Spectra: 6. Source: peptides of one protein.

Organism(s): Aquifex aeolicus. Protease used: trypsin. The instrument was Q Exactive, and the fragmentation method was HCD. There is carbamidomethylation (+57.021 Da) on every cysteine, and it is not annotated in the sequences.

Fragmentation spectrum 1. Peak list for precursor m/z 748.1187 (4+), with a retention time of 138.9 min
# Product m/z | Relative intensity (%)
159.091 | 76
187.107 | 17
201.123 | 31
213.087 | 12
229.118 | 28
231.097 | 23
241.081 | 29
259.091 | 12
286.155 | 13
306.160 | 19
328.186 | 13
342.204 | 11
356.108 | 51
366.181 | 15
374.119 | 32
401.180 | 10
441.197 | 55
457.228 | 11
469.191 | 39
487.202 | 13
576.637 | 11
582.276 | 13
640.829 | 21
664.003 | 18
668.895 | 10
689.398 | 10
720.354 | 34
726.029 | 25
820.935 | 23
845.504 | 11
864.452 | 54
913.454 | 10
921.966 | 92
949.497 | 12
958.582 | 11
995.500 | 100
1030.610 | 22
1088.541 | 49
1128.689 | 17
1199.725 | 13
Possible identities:
* EEDILDVWFDSGCSHAAVIRPLGFQK | very high, 99%
Marked peaks: imm W (159.091) | internal-DI-CO (201.123) | internal-DI (229.118) | a2 (231.097) | b2-H2O (241.081) | b2 (259.091) | internal-VW (286.155) | internal-LDV (328.186) | internal-DIL (342.204) | b3-H2O (356.108) | b3 (374.119) | internal-DVW (401.180) | internal-DILD (457.228) | b4-H2O (469.191) | b4 (487.202) | y16+++ (576.637) | b5-H2O (582.276) | y18+++ (664.003) | y12++ (668.895) | y6 (689.398) | y19+++ (726.029) | y15++ (820.935) | y7 (845.504) | y16++ (864.452) | y17-NH3++ (913.454) | y17++ (921.966) | y8 (958.582) | y18++ (995.500) | y19++ (1088.541) | y10 (1128.689) | y11 (1199.725)

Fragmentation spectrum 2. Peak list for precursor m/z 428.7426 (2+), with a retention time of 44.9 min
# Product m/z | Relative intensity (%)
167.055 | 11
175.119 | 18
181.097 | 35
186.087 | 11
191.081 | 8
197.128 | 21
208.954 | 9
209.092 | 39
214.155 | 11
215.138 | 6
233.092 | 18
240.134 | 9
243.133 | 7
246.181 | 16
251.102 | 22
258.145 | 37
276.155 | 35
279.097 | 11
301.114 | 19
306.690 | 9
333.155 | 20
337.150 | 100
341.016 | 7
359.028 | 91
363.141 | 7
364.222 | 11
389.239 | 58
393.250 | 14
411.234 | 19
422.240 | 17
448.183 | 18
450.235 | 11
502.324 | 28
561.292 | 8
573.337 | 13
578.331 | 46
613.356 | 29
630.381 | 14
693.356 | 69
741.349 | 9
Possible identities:
* EPQILEK | very high, 99%
Marked peaks: b2-H2O (209.092) | internal-LE-CO (215.138) | internal-LE (243.133) | y2-H2O (258.145) | y2 (276.155) | y5-H2O++ (306.690) | b3-H2O (337.150) | y6++ (364.222) | y3 (389.239) | b4-H2O (450.235) | y4 (502.324) | y5-NH3 (613.356) | y5 (630.381)

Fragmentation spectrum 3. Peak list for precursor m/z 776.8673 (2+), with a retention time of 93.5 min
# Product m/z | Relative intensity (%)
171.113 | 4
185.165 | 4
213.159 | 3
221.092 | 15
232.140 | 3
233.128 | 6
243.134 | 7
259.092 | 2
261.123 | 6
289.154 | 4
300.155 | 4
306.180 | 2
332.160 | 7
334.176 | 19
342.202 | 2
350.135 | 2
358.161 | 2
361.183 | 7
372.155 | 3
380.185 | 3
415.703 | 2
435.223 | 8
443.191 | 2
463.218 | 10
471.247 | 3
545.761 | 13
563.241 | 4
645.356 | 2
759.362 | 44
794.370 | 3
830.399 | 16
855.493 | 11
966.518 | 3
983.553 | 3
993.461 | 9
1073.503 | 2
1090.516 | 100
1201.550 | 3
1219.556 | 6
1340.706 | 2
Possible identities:
* YGLEPYAPVSDEGR | very high, 99%
Marked peaks: internal-GL (171.113) | b2 (221.092) | y2 (232.140) | internal-PY-CO (233.128) | internal-LE (243.134) | internal-PY (261.123) | internal-GLE (300.155) | a3 (306.180) | internal-PYA (332.160) | b3 (334.176) | y3 (361.183) | y7++ (380.185) | y8++ (415.703) | a4 (435.223) | b4 (463.218) | y10++ (545.761) | y5 (563.241) | y7 (759.362) | b7 (794.370) | y8 (830.399) | y9 (993.461) | y10 (1090.516) | y11-H2O (1201.550) | y11 (1219.556)
Likely also present: IVEEVQPIAEANIK (2+), giving b2 (213.159) | b3 (342.202) | b4 (471.247) | y6 (645.356) | y8 (855.493) | y9 (983.553) | y12 (1340.706)

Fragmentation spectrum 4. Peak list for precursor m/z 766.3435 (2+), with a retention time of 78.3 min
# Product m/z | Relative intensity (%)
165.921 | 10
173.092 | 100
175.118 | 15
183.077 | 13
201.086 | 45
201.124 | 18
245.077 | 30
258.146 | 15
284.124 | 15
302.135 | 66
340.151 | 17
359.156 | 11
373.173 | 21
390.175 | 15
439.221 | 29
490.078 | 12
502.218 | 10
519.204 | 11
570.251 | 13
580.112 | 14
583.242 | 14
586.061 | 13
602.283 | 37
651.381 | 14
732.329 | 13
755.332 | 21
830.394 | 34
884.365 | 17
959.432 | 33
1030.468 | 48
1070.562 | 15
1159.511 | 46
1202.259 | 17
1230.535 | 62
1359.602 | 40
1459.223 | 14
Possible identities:
* TAEAEAEVEYYEK | very high, 99%
Marked peaks: b2 (173.092) | internal-AE-H2O (183.077) | internal-AE (201.086) | y2-H2O (258.146) | b3-H2O (284.124) | b3 (302.135) | b4 (373.173) | y3 (439.221) | b5 (502.218) | y4 (602.283) | y6 (830.394) | y7 (959.432) | y8 (1030.468) | y9 (1159.511) | y10 (1230.535) | y11 (1359.602)

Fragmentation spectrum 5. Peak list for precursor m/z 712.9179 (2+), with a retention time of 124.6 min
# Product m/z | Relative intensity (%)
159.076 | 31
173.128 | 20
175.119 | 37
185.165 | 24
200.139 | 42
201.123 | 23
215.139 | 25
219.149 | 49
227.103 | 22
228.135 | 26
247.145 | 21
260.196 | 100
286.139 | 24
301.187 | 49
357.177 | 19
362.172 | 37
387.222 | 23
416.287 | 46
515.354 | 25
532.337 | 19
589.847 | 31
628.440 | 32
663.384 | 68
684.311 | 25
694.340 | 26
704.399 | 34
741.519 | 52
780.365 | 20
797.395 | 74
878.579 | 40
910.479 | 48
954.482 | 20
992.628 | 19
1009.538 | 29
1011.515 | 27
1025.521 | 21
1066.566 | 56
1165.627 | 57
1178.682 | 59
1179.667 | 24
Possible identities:
* VFDANHLIVGVLK | very high, 99%
Marked peaks: a2 (219.149) | b2 (247.145) | y2 (260.196) | b3 (362.172) | y4 (416.287) | y5 (515.354) | y10++ (532.337) | y11++ (589.847) | y6 (628.440) | y12++ (663.384) | b6 (684.311) | precursor-NH3++ (704.399) | y7 (741.519) | b7-NH3 (780.365) | b7 (797.395) | y8 (878.579) | b8 (910.479) | y9 (992.628) | b9 (1009.538) | b10 (1066.566) | b11 (1165.627) | y11 (1178.682)

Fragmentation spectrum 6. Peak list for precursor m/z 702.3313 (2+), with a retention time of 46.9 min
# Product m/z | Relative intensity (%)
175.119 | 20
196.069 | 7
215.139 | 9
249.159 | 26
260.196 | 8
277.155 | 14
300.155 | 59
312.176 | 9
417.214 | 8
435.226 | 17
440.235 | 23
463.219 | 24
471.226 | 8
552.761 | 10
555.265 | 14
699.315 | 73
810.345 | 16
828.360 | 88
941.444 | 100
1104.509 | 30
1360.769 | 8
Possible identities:
* ADLYLEGSDQHR | very high, 99%
Marked peaks: y1 (175.119) | internal-LY-CO (249.159) | internal-LY (277.155) | b3 (300.155) | y2 (312.176) | a4 (435.226) | y3 (440.235) | b4 (463.219) | y8++ (471.226) | y9++ (552.761) | y4 (555.265) | y6 (699.315) | y7-H2O (810.345) | y7 (828.360) | y8 (941.444) | y9 (1104.509)

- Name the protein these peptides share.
  Isoleucine--tRNA ligase (ileS, O66651).

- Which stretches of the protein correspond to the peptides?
  EPQILEK (29-35), TAEAEAEVEYYEK (198-210), YGLEPYAPVSDEGR (362-375), VFDANHLIVGVLK (389-401), EEDILDVWFDSGCSHAAVIRPLGFQK (552-577), ADLYLEGSDQHR (578-589).

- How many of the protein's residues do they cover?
  85 of 956 residues covered (9%).